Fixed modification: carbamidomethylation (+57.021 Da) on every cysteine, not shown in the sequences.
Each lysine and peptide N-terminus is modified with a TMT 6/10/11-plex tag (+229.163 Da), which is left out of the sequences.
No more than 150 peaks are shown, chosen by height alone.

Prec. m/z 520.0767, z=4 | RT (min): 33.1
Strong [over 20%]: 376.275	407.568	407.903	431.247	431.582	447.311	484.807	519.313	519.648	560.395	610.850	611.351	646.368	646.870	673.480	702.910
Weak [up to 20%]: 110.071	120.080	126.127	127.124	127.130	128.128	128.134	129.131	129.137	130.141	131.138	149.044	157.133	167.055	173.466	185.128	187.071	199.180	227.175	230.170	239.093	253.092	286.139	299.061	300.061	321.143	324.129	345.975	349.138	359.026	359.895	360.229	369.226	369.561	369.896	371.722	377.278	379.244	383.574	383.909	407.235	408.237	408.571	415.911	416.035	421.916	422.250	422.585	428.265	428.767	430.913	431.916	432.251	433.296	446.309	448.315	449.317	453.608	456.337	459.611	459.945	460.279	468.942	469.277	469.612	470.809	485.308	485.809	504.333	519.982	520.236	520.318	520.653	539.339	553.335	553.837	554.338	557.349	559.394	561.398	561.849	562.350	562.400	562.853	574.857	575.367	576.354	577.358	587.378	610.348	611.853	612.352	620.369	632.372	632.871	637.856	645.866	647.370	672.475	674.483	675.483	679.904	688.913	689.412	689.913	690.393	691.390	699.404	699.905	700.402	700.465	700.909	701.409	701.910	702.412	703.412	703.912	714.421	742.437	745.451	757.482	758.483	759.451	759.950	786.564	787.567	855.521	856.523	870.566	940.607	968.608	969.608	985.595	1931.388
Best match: RLNELIHDALILAK
Confidence: secure, 99%
Close rivals: n/a
Modified residues: only the fixed ones
Formula: C89[13C]8H167N23[15N]2O24
Monoisotopic mass: 2076.2825 Da
Bond coverage: 10 of 13
Protein: Glycylpeptide N-tetradecanoyltransferase (CTHT_0018070, G0S2Q3)
Observed mass: 2076.278 Da
Order taken from the database: R1-E4
Annotated peaks: 110.071 [H immonium], 126.127 [reporter ion], 127.124 [reporter ion], 127.130 [reporter ion], 128.128 [reporter ion], 128.134 [reporter ion], 129.131 [reporter ion], 129.137 [reporter ion], 130.141 [reporter ion], 131.138 [reporter ion], 157.133 [internal AL-CO], 185.128 [internal AL], 187.071 [internal DA], 199.180 [internal LI-CO], 227.175 [internal LI], 230.170 [cleaved tag], 253.092 [internal HD], 324.129 [internal HDA], 369.226 [b7^3], 369.561 [b7^3 iso1], 369.896 [b7^3 iso2], 371.722 [b4^2], 376.275 [y1], 377.278 [y1 iso1], 407.568 [b8^3], 407.903 [b8^3 iso1], 408.237 [b8^3 iso2], 408.571 [b8^3 iso3], 428.265 [b5^2], 428.767 [b5^2 iso1], 431.247 [b9^3], 431.582 [b9^3 iso1], 431.916 [b9^3 iso2], 432.251 [b9^3 iso3], 447.311 [y2], 448.315 [y2 iso1], 449.317 [y2 iso2], 468.942 [b10^3], 469.277 [b10^3 iso1], 469.612 [b10^3 iso2], 484.807 [b6^2], 485.308 [b6^2 iso1], 485.809 [b6^2 iso2], 553.335 [b7^2], 553.837 [b7^2 iso1], 554.338 [b7^2 iso2], 560.395 [y3], 561.398 [y3 iso1], 562.400 [y3 iso2], 610.850 [b8^2], 611.351 [b8^2 iso1], 611.853 [b8^2 iso2], 612.352 [b8^2 iso3], 637.856 [b9-NH3^2], 646.368 [b9^2], 646.870 [b9^2 iso1], 647.370 [b9^2 iso2], 673.480 [y4], 674.483 [y4 iso1], 675.483 [y4 iso2], 702.910 [b10^2], 703.412 [b10^2 iso1], 703.912 [b10^2 iso2], 742.437 [b4], 759.451 [b11^2], 759.950 [b11^2 iso1], 786.564 [y5], 787.567 [y5 iso1], 855.521 [b5], 856.523 [b5 iso1], 940.607 [a6], 968.608 [b6], 969.608 [b6 iso1]

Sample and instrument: The origin of the sample is Thermochaetoides thermophila. Conditions of this sample: strain: CGMCC 3.17990; material: mycelium; medium: CCM medium; time: 3 days growth; temperature: 30, 50 and 55 °C mixed in one TMT set; fraction: 6. The enzyme used for digestion was trypsin. The fragmentation method was HCD, and the measurements were made on Q Exactive Plus.